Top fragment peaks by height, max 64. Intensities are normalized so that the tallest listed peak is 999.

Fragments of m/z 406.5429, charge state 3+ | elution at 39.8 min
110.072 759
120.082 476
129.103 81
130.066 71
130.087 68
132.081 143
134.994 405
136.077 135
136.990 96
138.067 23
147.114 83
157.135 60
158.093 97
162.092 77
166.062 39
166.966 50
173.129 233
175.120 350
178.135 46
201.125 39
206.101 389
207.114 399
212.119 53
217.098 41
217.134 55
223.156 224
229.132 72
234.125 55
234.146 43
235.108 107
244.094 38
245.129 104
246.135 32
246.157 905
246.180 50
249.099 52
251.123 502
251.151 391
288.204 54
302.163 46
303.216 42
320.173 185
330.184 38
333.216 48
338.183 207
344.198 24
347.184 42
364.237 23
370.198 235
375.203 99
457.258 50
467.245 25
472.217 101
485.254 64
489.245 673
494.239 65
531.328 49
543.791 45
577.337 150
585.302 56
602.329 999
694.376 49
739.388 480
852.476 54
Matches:
  MFSLHLNEAR	0.99
Mods: none
Elemental formula: C53H84N16O15S
Calculated mass: 1216.6023 Da
Error: +3.8 ppm
Explained intensity: 75%
Bond coverage: 8 of 9
Protein match: Kinetochore protein Spc25 (SPC25, Q9HBM1)
Protein positions: 171-180
Species: Homo sapiens
Order not shown by the fragments: F2-S3
Ion assignments: 175.120 y1 | 246.157 y2 | 375.203 y3 | 489.245 y4 | 245.129 y4++ | 602.329 y5 | 739.388 y6 | 370.198 y6++ | 852.476 y7 | 543.791 y9++ | 158.093 y1-NH3 | 229.132 y2-NH3 | 472.217 y4-NH3 | 585.302 y5-NH3 | 251.123 a2 | 173.129 int. SL-CO | 201.125 int. SL | 207.114 int. FS-CO | 217.098 int. FS-H2O | 223.156 int. LH-CO | 235.108 int. FS | 244.094 int. NE | 251.151 int. LH | 320.173 int. SLH-H2O | 338.183 int. SLH | 364.237 int. LHL | 485.254 int. FSLH | 494.239 int. HLNE | 110.072 imm(H) | 120.082 imm(F)

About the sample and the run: The material is from Homo sapiens. Precursors were fragmented using HCD.